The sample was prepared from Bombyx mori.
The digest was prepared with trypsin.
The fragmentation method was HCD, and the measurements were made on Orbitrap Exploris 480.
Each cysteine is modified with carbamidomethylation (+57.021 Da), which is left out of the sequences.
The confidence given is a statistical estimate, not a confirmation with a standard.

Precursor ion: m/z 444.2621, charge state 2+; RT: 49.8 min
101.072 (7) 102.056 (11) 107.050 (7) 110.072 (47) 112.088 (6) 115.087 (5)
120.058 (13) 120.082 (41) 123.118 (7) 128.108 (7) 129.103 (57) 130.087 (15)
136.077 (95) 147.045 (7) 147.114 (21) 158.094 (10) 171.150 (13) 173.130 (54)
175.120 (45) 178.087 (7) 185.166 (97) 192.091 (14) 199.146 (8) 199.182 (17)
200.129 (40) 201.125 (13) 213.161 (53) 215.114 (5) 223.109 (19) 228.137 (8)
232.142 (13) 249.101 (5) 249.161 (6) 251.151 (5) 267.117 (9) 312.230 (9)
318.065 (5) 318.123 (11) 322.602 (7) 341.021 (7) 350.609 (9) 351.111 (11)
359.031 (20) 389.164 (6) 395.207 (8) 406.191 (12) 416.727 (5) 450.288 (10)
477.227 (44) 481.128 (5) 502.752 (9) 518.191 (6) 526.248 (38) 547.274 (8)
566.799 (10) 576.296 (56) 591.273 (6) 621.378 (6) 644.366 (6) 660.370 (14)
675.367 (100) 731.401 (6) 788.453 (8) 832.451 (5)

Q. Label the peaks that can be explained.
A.
y1	175.12
y3	406.19
y4	477.23
y5	576.30
y6	675.37
y7	788.45
b2	213.16
b3	312.23
y1-NH3	158.09
y2-NH3	318.12
y3-NH3	389.16
a2	185.17
Imm-R-NH3	112.09

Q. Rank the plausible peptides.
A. VIVVAACR (prob. 0.99)
Probable co-eluting peptide: SLESDLKGDTSGHFKR (4+), giving b2 201.13, y3 450.29, y5 644.37, y6 731.40, y7 832.45